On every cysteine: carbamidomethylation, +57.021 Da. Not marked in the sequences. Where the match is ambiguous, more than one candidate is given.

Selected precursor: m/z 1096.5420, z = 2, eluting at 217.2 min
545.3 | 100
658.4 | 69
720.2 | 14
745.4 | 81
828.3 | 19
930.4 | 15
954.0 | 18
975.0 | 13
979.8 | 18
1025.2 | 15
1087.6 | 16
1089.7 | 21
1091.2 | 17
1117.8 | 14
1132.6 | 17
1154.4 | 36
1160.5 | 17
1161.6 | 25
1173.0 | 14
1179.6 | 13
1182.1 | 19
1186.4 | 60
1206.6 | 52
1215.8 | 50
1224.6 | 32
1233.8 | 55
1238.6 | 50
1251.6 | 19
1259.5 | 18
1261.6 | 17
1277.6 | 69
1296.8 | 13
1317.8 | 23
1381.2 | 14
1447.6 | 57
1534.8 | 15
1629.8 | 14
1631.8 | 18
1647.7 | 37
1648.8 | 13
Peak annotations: y5 (545.3) | y6 (658.4) | y7 (745.4) | y18^2 (930.4) | parent-18^2 (1087.6) | y11 (1117.8) | b11 (1206.6) | b12-18 (1259.5) | b12 (1277.6) | y13 (1317.8) | b14 (1447.6) | b15 (1534.8) | b16-18 (1629.8) | b16 (1647.7) | b16+i (1648.8)
Top candidate: MSDPAMIESIMAAVSIPVMAK 90%
Mods: none; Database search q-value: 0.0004; Species: Desulfococcus multivorans; Observed mass: 2191.069 Da

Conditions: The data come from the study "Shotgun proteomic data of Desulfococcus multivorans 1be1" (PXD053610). The analysed material came from Desulfococcus multivorans DSM 2059. Sample details: strain: 1be1 (DSM 2059); material: cells; extract: whole-cell lysate, tryptic digest (soluble proteins, shotgun). The digestion used trypsin. Instrument | Bruker Daltonics amaZon series. Fragment tolerance: 0.5 m/z.